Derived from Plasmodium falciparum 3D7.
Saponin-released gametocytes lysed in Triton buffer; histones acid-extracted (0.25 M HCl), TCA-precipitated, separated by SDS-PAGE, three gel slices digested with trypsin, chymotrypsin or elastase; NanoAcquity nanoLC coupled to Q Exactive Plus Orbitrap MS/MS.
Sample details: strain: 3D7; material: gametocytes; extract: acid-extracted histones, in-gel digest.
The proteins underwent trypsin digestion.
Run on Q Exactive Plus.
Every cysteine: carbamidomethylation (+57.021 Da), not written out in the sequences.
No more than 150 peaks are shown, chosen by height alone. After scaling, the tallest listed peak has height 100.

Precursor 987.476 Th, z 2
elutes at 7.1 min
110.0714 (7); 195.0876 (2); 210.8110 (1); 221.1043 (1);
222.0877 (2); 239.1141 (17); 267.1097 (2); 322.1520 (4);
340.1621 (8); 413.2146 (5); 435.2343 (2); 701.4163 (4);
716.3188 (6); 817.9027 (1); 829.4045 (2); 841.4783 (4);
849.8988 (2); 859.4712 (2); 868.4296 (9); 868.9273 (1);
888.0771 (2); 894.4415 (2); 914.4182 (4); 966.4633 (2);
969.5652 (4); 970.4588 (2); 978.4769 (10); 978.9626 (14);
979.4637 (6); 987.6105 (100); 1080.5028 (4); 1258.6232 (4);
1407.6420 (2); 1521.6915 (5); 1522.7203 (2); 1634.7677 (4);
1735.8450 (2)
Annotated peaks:
Imm-H	110.07
b2-18	221.10
b2	239.11
int(EH)	267.11
b3-18	322.15
b3	340.16
y3	413.21
b4-18	435.23
y6	716.32
y14^2+	817.90
y7	829.40
b15^2+	849.90
y15^2+	868.43
y15^2+ isotope	868.93
b8	894.44
b16^2+	914.42
y8	966.46
parent-18^2+	978.48
parent-17^2+	978.96
parent-17^2+ isotope	979.46
y9	1080.50
b11	1258.62
y12	1407.64
y13	1521.69
y14	1634.77
y15	1735.85
Peptide call: THTINNNVNHLSSEHEK
Posterior probability: 0.99
Competing matches: nothing close
Modifications: none
Formula: C81H128N28O30
Neutral mass: 1972.937 Da